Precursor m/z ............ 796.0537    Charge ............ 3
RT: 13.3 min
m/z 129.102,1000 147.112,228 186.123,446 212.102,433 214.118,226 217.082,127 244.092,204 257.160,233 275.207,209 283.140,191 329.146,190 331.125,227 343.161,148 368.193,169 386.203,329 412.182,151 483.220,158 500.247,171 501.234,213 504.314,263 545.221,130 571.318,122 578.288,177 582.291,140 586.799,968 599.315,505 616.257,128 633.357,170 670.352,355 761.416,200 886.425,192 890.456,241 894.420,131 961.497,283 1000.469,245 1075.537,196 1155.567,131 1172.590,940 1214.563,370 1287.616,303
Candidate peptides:
1) AGKENVASENVDPNAEQETQKK | 99%
PTMs: none
Elemental formula: C97H160N30O40
Calculated mass: 2385.1408 Da
Error: -0.6 ppm
Share of listed intensity explained: 96%
Bond coverage: 17 of 21
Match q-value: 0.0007
Observed mass: 2385.139 Da
Order not shown by the fragments: A1-K3, S8-E9, T19-Q20
Fragment ions:
129.102  y1-H2O
147.112  y1
186.123  internal GK
212.102  internal PN
214.118  internal NV
217.082  internal SE
244.092  internal EN
257.160  b3
275.207  y2
283.140  internal PNA
329.146  internal NVD
331.125  internal SEN
343.161  internal ENV
368.193  b4-H2O
386.203  b4
412.182  internal PNAE
483.220  b5-NH3
500.247  b5
504.314  y4
571.318  a6
578.288  y10-NH3++
582.291  b6-NH3
586.799  y10++
599.315  b6
633.357  y5
670.352  b7
761.416  y6
886.425  b9
890.456  y7
894.420  y16++
961.497  y8
1000.469  b10
1075.537  y9
1155.567  y10-NH3
1172.590  y10
1214.563  b12
1287.616  y11

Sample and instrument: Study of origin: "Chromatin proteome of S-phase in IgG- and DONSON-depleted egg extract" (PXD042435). The sample was sourced from Xenopus laevis. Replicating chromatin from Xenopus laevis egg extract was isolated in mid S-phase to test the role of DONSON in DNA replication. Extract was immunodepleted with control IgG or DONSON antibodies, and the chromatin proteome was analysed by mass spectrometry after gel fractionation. Sample conditions: material: egg extract replicating chromatin; fraction: band 09. The proteins underwent trypsin digestion. The instrument used was Orbitrap Fusion Lumos.